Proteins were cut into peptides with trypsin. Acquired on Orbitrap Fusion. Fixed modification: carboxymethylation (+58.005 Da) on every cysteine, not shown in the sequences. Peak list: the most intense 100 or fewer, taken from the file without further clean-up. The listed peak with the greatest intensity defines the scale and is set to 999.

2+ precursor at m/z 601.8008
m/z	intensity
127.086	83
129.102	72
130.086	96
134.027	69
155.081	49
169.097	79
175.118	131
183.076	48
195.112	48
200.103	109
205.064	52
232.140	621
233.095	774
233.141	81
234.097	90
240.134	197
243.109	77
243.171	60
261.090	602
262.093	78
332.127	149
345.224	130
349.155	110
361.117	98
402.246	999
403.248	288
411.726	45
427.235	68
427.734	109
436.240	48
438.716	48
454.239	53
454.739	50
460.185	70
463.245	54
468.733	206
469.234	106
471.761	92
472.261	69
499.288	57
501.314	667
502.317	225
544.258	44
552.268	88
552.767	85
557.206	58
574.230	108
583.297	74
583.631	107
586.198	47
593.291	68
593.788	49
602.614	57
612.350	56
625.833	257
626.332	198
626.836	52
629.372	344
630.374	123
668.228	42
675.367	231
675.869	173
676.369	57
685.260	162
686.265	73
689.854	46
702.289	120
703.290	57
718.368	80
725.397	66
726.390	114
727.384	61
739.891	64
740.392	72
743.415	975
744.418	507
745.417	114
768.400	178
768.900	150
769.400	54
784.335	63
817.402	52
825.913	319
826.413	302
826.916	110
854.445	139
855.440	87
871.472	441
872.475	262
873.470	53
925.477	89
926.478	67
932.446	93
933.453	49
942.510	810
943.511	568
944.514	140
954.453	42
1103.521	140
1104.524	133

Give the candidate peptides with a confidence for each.
VCAQNQVGIGR [99%]

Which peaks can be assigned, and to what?
175.12	y1
200.10	internal AQ
232.14	y2
233.10	a2
233.14	y2 iso1
234.10	a2 iso1
243.11	internal QN
261.09	b2
262.09	b2 iso1
332.13	b3
345.22	y3
361.12	internal CAQ
402.25	y4
403.25	y4 iso1
436.24	y8(2+)
460.19	b4
463.25	y9-NH3(2+)
471.76	y9(2+)
472.26	y9(2+) iso1
501.31	y5
502.32	y5 iso1
552.27	y10(2+)
552.77	y10(2+) iso1
557.21	b5-NH3
574.23	b5
593.29	p-NH3(2+)
593.79	p-NH3(2+) iso1
612.35	y6-NH3
629.37	y6
630.37	y6 iso1
685.26	b6-NH3
686.27	b6-NH3 iso1
702.29	b6
703.29	b6 iso1
726.39	y7-NH3
743.42	y7
744.42	y7 iso1
745.42	y7 iso2
784.34	b7-NH3
854.45	y8-NH3
871.47	y8
872.48	y8 iso1
925.48	y9-NH3
926.48	y9-NH3 iso1
942.51	y9
943.51	y9 iso1
944.51	y9 iso2
1103.52	y10
1104.52	y10 iso1